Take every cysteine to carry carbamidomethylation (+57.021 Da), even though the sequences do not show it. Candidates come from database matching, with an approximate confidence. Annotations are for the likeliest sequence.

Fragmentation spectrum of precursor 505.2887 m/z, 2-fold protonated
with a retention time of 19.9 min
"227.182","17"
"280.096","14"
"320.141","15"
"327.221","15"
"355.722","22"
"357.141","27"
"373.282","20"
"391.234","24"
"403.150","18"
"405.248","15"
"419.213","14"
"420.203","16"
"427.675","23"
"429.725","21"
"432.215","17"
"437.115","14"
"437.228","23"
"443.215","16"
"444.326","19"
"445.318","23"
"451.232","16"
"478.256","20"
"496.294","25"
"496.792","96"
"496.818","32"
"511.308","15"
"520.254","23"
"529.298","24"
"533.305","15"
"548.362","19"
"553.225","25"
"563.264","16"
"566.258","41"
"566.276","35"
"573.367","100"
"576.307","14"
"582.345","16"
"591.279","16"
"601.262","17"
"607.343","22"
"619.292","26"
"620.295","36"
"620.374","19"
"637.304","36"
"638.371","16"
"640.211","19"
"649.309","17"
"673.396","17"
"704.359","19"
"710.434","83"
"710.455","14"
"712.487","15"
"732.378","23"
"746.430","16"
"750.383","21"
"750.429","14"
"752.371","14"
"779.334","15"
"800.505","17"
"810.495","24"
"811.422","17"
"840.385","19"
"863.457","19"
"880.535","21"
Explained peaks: y3 +LLK = 373.282 | y4 +A = 444.326 | y5 +E = 573.367 | y6 +H = 710.434 | y6++ = 355.722 | y7++ +V = 405.248 | y8 +A = 880.535 | b5 = 566.258 | b6 +A = 637.304 | b7 +L = 750.383 | b8 +L = 863.457 | b4-H2O = 419.213 | b6-H2O = 619.292 | b7-H2O = 732.378 | precursor-H2O++ = 496.294 | int HEAL = 451.232
Hits:
1) EAVHEALLK (prob. 0.99)
Error: +2.4 ppm
Intensity explained: 34%
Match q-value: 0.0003
Neutral mass: 1008.563 Da

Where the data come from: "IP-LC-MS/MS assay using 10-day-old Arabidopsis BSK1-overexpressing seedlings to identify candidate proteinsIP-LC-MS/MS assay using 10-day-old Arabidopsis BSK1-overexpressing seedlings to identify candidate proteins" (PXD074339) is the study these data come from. The analysed material came from Arabidopsis thaliana. Recorded for this sample: material: seedlings; time: 10 days; extract: anti-GFP immunoprecipitation. The proteins underwent trypsin digestion. Acquisition: CID on timsTOF Pro.